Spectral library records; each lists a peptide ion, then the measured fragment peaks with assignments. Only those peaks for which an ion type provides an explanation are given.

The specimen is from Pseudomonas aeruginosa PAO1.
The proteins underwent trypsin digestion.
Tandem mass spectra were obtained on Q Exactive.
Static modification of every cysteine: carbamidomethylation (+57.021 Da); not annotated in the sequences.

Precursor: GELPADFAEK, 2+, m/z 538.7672
159.076; 37 [a(2)]
169.097; 17 [internal PA]
187.071; 53 [b(2)]
201.086; 7 [internal AE]
258.146; 9 [y(2)-H2O]
272.160; 22 [a(3)]
284.124; 53 [internal PAD]
300.157; 8 [b(3)]
347.194; 8 [y(3)]
389.192; 37 [y(7)++]
431.195; 7 [internal PADF]
494.261; 22 [y(4)]
502.228; 9 [internal PADFA]
609.288; 18 [y(5)]
680.324; 33 [y(6)]
777.375; 100 [y(7)]
Certainty: 99%